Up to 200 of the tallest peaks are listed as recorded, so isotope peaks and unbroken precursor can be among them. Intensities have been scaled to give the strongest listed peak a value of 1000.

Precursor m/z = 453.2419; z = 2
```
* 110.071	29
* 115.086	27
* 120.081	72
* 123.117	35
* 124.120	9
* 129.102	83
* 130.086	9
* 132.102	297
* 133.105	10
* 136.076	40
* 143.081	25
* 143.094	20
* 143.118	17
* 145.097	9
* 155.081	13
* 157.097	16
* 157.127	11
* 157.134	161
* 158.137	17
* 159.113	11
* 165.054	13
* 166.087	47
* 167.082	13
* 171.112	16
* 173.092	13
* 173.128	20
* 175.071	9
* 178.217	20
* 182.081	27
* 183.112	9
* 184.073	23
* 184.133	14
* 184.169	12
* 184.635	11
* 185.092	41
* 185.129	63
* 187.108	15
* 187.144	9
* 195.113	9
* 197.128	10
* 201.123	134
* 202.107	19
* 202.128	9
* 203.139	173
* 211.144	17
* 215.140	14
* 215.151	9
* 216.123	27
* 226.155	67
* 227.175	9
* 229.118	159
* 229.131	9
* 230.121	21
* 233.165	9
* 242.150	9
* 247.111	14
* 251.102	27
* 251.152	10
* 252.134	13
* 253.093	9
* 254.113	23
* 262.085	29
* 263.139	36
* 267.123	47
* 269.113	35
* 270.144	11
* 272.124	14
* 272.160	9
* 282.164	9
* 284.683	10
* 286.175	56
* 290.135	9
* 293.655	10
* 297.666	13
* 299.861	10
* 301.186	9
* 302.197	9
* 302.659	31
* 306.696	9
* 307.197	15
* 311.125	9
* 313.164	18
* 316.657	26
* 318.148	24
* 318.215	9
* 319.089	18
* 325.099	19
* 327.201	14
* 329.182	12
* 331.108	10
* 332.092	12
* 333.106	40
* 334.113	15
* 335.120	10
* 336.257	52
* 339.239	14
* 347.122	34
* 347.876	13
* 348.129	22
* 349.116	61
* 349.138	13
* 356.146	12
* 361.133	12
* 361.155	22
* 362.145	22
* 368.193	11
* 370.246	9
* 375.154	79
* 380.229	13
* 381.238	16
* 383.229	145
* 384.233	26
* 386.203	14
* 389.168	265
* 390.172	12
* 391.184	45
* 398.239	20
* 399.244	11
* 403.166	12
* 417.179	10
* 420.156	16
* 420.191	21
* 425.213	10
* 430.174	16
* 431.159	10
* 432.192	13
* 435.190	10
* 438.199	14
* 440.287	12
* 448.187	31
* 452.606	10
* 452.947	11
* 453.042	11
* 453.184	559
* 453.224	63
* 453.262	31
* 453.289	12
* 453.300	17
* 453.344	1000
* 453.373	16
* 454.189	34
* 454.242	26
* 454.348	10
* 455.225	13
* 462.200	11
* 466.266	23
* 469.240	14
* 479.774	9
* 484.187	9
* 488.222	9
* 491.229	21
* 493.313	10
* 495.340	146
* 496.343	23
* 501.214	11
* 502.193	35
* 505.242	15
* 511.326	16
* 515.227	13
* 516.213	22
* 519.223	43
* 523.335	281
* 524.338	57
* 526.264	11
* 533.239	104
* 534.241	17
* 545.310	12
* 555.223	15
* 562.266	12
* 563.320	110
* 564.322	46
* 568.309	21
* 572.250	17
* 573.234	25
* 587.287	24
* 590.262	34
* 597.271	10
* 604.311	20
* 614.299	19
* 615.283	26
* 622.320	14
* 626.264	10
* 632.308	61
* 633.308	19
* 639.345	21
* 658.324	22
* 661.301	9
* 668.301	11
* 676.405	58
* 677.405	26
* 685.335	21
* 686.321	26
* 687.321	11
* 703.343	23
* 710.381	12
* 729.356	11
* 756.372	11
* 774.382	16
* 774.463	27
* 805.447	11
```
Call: ALSNM(+15.99)VAAL
ID confidence: more likely than not
Also possible: KEM(+15.99)QVAAL, less likely
Precursor neutral mass: 904.469 Da
Peak identities (first sequence): y1 132.102; y2 203.139; b2 185.129; b3 272.160; b4 386.203; b5 533.239; b6 632.308; b7 703.343; b8 774.382; b4-H2O 368.193; b5-CH4SO 469.240; b5-H2O 515.227; b5-NH3 516.213; b6-CH4SO 568.309; b6-H2O 614.299; b6-NH3 615.283; b7-CH4SO 639.345; b7-H2O 685.335; b7-NH3 686.321; b8-CH4SO 710.381; b8-H2O 756.372; a2 157.134; a5 505.242; a6 604.311; int VAA 242.150; int M(+15.99)VA 318.148; int SNM(+15.99)-H2O 331.108; int SNM(+15.99) 349.116; int NM(+15.99)V 361.155; int NM(+15.99)VA 432.192; int SNM(+15.99)V 448.187; int LSNM(+15.99) 462.200; y1 isotope 133.105; a2 isotope 158.137; b5 isotope 534.241; b6 isotope 633.308; b7-NH3 isotope 687.321

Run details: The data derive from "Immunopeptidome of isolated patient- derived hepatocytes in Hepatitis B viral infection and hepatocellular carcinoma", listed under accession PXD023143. Material from Homo sapiens was analysed. HLA-I immunoprecipitation from isolated hepatocytes; peptides eluted with 0.15% TFA, 10 kDa filtered, C18/HLB desalted; nanoLC (50 cm C18, 2 h gradient) on Orbitrap Fusion Lumos, positive mode, DDA with HCD fragmentation. Experimental condition: extract: HLA-I bound peptides (immunoprecipitation). Undigested sample; no protease applied. Instrument: Orbitrap Fusion Lumos (fragmentation by HCD).